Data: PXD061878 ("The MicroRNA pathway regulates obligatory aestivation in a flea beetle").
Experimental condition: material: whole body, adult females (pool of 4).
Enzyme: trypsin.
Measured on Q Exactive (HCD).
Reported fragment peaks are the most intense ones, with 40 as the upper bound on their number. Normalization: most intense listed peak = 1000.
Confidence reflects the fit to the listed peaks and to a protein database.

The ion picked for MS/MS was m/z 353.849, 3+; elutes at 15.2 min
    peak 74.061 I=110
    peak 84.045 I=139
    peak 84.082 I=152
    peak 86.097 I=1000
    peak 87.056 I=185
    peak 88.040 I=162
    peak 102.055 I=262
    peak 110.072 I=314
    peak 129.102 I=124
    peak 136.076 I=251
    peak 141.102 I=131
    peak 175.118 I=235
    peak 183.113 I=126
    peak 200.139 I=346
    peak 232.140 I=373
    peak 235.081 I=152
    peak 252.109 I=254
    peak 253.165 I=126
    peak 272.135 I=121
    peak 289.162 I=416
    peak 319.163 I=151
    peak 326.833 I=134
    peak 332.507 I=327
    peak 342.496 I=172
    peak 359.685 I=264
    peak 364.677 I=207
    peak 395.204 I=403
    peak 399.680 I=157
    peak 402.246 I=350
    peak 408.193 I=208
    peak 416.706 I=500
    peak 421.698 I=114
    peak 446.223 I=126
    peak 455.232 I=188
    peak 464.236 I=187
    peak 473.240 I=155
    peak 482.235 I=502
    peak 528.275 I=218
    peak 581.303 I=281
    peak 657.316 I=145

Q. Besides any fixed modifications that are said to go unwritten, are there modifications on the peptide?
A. No, none.

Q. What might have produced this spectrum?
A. NINHVSYGR
Confidence in the match: 99%

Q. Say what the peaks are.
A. {"175.118": "y1+", "232.140": "y2+", "395.204": "y3+", "482.235": "y4+", "581.303": "y5+", "359.685": "y6++", "416.706": "y7++", "408.193": "y7-NH3++", "87.056": "a1+", "200.139": "a2+", "252.109": "int(NH)", "86.097": "imm L/I", "110.072": "imm H", "136.076": "imm Y"}